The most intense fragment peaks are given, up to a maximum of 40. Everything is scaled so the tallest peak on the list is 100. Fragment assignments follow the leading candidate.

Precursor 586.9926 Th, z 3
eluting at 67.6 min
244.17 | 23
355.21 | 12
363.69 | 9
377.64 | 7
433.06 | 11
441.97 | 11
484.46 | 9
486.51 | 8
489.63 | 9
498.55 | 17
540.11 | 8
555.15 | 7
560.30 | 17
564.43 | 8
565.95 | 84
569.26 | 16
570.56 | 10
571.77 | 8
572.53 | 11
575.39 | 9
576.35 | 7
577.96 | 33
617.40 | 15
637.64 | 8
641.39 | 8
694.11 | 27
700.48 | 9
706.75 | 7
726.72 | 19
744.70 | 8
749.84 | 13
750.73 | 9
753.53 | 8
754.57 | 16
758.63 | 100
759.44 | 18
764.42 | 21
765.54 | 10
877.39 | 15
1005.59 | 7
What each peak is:
* 244.17 = y2 +PK
* 486.51 = y4 +LE
* 617.40 = y5 +M
* 764.42 = y6 +M(+15.99)
* 877.39 = y7 +L
* 1005.59 = y8 +Q
* 641.39 = b5
* 754.57 = b6 +L
* 377.64 = b6 2+
* 441.97 = b7 2+ +Q
* 498.55 = b8 2+ +L
* 637.64 = b10 2+ +M(+15.99)M
* 694.11 = b11 2+ +L
* 758.63 = b12 2+ +E
* 355.21 = y3-H2O
* 765.54 = y6 iso1
Ranking: {"KRNEILQLM(+15.99)MLEPK": "98%"}
Formula: C76H135N21O22S2 | Theoretical neutral mass: 1757.9532 Da | Precursor mass error: +1.6 ppm | Bond coverage: 8 of 13 | Source protein: FeS assembly ATPase SufC (sufC, A0A0H3K7Q2) | Protein's organism: Staphylococcus aureus | Precursor neutral mass: 1757.956 Da

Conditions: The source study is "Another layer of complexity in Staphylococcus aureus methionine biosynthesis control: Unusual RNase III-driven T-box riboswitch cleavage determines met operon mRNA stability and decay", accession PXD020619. This sample is of Staphylococcus aureus subsp. aureus str. Newman origin. Experimental condition: strain: Newman; material: cells; medium: chemically defined medium without methionine; treatment: methionine addition after methionine deprivation; dose: 10 mM methionine; time: 60 min after methionine addition; method: Orbitrap Elite, label-free. Protein cleavage by trypsin. Fragmentation was carried out by CID. Fragment m/z values are accurate only to about 0.5.